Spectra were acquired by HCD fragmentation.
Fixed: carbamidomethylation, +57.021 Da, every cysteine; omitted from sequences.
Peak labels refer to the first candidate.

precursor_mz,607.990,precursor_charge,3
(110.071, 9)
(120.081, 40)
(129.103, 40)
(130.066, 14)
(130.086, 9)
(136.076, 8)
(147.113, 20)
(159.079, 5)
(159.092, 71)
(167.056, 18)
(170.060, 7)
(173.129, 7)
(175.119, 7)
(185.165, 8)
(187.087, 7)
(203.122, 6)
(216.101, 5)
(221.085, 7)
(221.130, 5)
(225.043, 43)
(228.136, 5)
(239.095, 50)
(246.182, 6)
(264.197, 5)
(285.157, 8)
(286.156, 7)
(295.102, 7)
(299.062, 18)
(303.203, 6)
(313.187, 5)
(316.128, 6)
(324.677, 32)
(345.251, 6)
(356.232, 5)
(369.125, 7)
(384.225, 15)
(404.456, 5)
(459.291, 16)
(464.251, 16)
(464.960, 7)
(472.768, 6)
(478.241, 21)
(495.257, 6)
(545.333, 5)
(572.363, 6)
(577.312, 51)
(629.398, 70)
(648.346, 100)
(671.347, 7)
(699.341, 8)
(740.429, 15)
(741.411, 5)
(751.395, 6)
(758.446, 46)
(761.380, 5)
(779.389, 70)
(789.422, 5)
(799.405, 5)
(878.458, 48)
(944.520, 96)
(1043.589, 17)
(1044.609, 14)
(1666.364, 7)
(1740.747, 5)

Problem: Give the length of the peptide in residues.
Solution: It has 17 residues.

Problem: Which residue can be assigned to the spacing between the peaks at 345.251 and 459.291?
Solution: For a gap of 114.040, the match is asparagine (N), with residue mass 114.043.

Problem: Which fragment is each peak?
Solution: 147.113 -> y1 +K, 246.182 -> y2 +V, 345.251 -> y3 +V, 173.129 -> y3++, 459.291 -> y4 +N, 629.398 -> y6 +GL, 758.446 -> y7 +E, 944.520 -> y8 +W, 472.768 -> y8++, 1043.589 -> y9 +V, 478.241 -> b5, 577.312 -> b6 +V, 648.346 -> b7 +A, 324.677 -> b7++, 779.389 -> b8 +M, 878.458 -> b9 +V, 129.103 -> y1-H2O, 130.086 -> y1-NH3, 740.429 -> y7-H2O, 741.411 -> y7-NH3, 464.251 -> y8-NH3++, 761.380 -> b8-H2O, 751.395 -> a8, 228.136 -> internal LN, 285.157 -> internal GLN, 286.156 -> internal VW, 313.187 -> internal NVV, 316.128 -> internal WE, 384.225 -> internal GLNV, 110.071 -> imm(H), 159.092 -> imm(W)

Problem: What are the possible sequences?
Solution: HSGPVVAMVWEGLNVVK [0.90]

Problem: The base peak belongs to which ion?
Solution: The ion b7 gives the peak at m/z 648.346; it corresponds to the first 7 residues (HSGPVVA), charge 1+.

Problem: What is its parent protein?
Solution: Nucleoside diphosphate kinase A (NME1, P15531), residues 69 to 85.

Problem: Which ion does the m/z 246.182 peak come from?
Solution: m/z 246.182 is assigned as y2, that is, the last 2 residues (VK), charge 1+.

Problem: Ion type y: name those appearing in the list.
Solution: y1, y2, y3, y4, y6, y7, y8 and y9.